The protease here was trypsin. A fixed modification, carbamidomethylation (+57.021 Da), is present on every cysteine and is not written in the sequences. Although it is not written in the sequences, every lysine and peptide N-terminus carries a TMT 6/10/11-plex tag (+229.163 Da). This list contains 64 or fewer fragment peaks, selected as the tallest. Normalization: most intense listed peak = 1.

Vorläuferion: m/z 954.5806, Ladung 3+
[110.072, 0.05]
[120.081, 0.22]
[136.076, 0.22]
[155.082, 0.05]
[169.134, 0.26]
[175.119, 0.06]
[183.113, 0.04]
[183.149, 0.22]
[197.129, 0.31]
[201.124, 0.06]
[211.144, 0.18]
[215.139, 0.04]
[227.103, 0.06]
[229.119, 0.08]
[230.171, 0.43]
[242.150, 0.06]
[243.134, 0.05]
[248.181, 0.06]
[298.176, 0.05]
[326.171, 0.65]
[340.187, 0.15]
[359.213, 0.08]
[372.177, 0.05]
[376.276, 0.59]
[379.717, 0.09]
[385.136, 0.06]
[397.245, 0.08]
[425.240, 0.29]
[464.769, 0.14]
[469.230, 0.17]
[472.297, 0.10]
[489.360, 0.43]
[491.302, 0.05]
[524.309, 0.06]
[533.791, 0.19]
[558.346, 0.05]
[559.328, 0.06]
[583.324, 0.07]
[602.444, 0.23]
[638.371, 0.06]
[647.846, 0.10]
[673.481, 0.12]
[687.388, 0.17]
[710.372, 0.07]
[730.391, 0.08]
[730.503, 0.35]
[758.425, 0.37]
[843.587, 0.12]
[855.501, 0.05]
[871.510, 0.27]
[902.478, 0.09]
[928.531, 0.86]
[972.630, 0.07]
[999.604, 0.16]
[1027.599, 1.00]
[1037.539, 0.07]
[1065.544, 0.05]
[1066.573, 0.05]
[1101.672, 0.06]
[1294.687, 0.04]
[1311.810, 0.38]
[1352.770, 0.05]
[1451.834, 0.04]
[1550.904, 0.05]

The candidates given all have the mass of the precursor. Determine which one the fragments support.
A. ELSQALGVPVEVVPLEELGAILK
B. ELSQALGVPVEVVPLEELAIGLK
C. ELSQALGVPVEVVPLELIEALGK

Choice A, ELSQALGVPVEVVPLEELGAILK.

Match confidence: very likely
Ion assignments: {"376.276": "y1 +K", "489.360": "y2 +L", "602.444": "y3 +I", "673.481": "y4 +A", "730.503": "y5 +G", "843.587": "y6 +L", "972.630": "y7 +E", "1101.672": "y8 +E", "1311.810": "y10 +PL", "359.213": "b1 +E", "472.297": "b2 +L", "559.328": "b3 +S", "687.388": "b4 +Q", "758.425": "b5 +A", "871.510": "b6 +L", "928.531": "b7 +G", "1027.599": "b8 +V", "1352.770": "b11 +PVE", "1451.834": "b12 +V", "1550.904": "b13 +V", "999.604": "a8", "169.134": "internal VP-28", "183.113": "internal LS-18", "183.149": "internal PL-28", "197.129": "internal VP", "201.124": "internal LS", "211.144": "internal PL", "215.139": "internal LE-28", "229.119": "internal VE", "242.150": "internal ALG", "243.134": "internal LE", "326.171": "internal PVE", "340.187": "internal PLE", "372.177": "internal LEE", "425.240": "internal VPVE", "469.230": "internal PLEE", "524.309": "internal PVEVV", "230.171": "intact tag"}